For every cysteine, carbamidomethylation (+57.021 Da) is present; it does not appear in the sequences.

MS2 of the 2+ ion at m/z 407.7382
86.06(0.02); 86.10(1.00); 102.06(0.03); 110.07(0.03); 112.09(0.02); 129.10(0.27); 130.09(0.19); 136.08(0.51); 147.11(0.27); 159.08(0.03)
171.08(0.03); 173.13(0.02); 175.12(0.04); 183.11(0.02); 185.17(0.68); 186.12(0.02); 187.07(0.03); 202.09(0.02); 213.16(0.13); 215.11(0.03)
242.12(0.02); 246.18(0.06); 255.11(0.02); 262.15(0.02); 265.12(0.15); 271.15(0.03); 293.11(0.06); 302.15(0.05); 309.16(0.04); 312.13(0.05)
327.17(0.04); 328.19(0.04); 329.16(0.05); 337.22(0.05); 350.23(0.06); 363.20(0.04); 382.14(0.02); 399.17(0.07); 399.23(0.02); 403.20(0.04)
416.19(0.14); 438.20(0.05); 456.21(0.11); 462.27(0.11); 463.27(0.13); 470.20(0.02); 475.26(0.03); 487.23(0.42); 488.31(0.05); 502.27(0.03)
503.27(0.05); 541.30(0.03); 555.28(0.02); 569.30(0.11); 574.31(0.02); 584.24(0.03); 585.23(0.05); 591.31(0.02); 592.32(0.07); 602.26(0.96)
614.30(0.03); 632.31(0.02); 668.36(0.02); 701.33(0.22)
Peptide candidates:
1) (+26.02)-DGKEIVK - 70%
Interpreted peaks:
86.06(0.02) [?]; 86.10(1.00) [imm. L/I]; 102.06(0.03) [imm. E]; 110.07(0.03) [?]; 112.09(0.02) [?]; 129.10(0.27) [y1-18]; 130.09(0.19) [y1-17]; 136.08(0.51) [?]; 147.11(0.27) [y1]; 159.08(0.03) [?]
171.08(0.03) [a2]; 173.13(0.02) [?]; 175.12(0.04) [?]; 183.11(0.02) [?]; 185.17(0.68) [?]; 186.12(0.02) [?]; 187.07(0.03) [?]; 202.09(0.02) [?]; 213.16(0.13) [?]; 215.11(0.03) [?]
242.12(0.02) [?]; 246.18(0.06) [y2]; 255.11(0.02) [?]; 262.15(0.02) [?]; 265.12(0.15) [?]; 271.15(0.03) [?]; 293.11(0.06) [?]; 302.15(0.05) [?]; 309.16(0.04) [b3-18]; 312.13(0.05) [?]
327.17(0.04) [b3]; 328.19(0.04) [?]; 329.16(0.05) [?]; 337.22(0.05) [y6^2+]; 350.23(0.06) [?]; 363.20(0.04) [?]; 382.14(0.02) [?]; 399.17(0.07) [?]; 399.23(0.02) [p-17^2+]; 403.20(0.04) [?]
416.19(0.14) [?]; 438.20(0.05) [b4-18]; 456.21(0.11) [b4]; 462.27(0.11) [?]; 463.27(0.13) [?]; 470.20(0.02) [?]; 475.26(0.03) [?]; 487.23(0.42) [?]; 488.31(0.05) [y4]; 502.27(0.03) [?]
503.27(0.05) [?]; 541.30(0.03) [a5]; 555.28(0.02) [?]; 569.30(0.11) [b5]; 574.31(0.02) [?]; 584.24(0.03) [?]; 585.23(0.05) [?]; 591.31(0.02) [?]; 592.32(0.07) [?]; 602.26(0.96) [?]
614.30(0.03) [?]; 632.31(0.02) [?]; 668.36(0.02) [b6]; 701.33(0.22) [?]

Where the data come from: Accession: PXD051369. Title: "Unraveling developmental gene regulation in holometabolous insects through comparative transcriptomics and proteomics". Organism: Bombyx mori. Sample details: material: whole animal; time: egg, freshly laid (white); stage: egg. The digest was prepared with trypsin. Setup: Orbitrap Exploris 480, HCD.